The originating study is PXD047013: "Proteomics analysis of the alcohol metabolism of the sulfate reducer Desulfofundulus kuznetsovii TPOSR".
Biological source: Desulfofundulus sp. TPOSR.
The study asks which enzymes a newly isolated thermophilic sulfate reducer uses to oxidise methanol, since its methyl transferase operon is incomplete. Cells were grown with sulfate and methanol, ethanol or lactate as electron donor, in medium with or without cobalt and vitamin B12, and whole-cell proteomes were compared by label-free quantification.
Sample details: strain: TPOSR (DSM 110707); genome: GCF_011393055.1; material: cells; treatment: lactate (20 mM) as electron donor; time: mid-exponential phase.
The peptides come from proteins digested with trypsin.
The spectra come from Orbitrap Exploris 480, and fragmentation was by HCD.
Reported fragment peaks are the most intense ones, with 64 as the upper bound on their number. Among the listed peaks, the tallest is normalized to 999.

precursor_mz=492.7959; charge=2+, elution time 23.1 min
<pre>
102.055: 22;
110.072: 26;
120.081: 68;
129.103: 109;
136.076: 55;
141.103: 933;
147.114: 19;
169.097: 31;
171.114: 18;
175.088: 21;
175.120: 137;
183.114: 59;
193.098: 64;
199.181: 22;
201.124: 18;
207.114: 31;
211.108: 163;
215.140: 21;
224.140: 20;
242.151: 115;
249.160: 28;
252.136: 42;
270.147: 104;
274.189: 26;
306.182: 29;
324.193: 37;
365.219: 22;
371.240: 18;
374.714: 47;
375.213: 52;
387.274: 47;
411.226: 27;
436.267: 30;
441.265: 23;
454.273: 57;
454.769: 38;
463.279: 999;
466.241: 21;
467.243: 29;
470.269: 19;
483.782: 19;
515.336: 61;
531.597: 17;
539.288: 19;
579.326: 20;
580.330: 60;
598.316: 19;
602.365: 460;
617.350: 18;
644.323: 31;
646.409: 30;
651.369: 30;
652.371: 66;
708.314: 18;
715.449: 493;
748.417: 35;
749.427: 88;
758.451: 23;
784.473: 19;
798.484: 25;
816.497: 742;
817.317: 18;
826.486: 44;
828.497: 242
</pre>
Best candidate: PATLSQVLR (prob. 0.99)
Theoretical neutral mass: 983.5764 Da; Precursor mass error: +0.9 ppm; Share of listed intensity explained: 53%; Neutral mass: 983.577 Da; Specificity: one end was not made by the enzyme
Peak annotations: {"141.103": "a2", "816.497": "y7", "715.449": "y6", "602.365": "y5", "175.120": "y1", "242.151": "a3", "270.147": "b3", "515.336": "y4", "183.114": "internal LS-H2O", "387.274": "y3", "252.136": "b3-H2O", "169.097": "b2", "798.484": "y7-H2O", "365.219": "b4-H2O", "215.140": "internal TL", "598.316": "b6", "201.124": "internal LS"}